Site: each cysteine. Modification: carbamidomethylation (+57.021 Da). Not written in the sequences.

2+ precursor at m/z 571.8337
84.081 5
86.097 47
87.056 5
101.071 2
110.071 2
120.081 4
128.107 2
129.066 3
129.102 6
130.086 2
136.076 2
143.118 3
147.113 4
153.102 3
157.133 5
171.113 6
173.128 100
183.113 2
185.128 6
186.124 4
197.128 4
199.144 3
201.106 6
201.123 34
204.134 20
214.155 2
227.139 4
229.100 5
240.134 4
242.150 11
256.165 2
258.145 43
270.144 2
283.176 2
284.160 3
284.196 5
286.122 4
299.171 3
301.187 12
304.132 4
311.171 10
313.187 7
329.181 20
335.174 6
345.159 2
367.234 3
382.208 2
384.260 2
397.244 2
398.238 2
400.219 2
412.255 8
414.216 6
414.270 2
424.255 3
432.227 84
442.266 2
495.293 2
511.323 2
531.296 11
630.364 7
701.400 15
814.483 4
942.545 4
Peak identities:
- y1 +K, 147.11
- y2 +G, 204.13
- y3 +M, 335.17
- y4 +P, 432.23
- y5 +V, 531.30
- y6 +V, 630.36
- y7 +A, 701.40
- y8 +I, 814.48
- y10 +GA, 942.55
- b2 +SL, 201.12
- b3 +G, 258.15
- b4 +A, 329.18
- b5 +I, 442.27
- y1-H2O, 129.10
- y1-NH3, 130.09
- y2-H2O, 186.12
- y4-H2O, 414.22
- b2-H2O, 183.11
- b3-H2O, 240.13
- b4-H2O, 311.17
- b5-H2O, 424.26
- b6-H2O, 495.29
- a2, 173.13
- a4, 301.19
- a5, 414.27
- internal GA-CO, 101.07
- internal GA, 129.07
- internal LG-CO, 143.12
- internal AI-CO, 157.13
- internal LG, 171.11
- internal AI, 185.13
- internal VP, 197.13
- internal VV, 199.14
- internal PM-CO, 201.11
- internal PM, 229.10
- internal LGA, 242.15
- internal AIA, 256.17
- internal IAV, 284.20
- internal PMG, 286.12
- internal GAIA, 313.19
- internal AVVP, 367.23
- Imm-K-NH3, 84.08
- Imm-L/I, 86.10
Best match: SLGAIAVVPMGK
ID confidence: near certain
Chemical formula: C51H91N13O14S
Theoretical neutral mass: 1141.6529 Da
Bond coverage: 10 of 11
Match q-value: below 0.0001
From protein: PTS system permease for N-acetylglucosamine and glucose (nagE, B6ERZ1)
Position in protein: 450-461
Species: Aliivibrio salmonicida
Observed mass: 1141.653 Da

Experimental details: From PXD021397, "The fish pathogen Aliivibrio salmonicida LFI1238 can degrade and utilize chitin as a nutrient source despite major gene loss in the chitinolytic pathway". Sample species: Aliivibrio salmonicida LFI1238. Recorded for this sample: strain: LFI1238; medium: minimal medium with 1% beta-chitin as sole carbon source; time: mid-exponential phase. Protease: trypsin. Spectra were acquired by HCD fragmentation; the instrument was Q Exactive.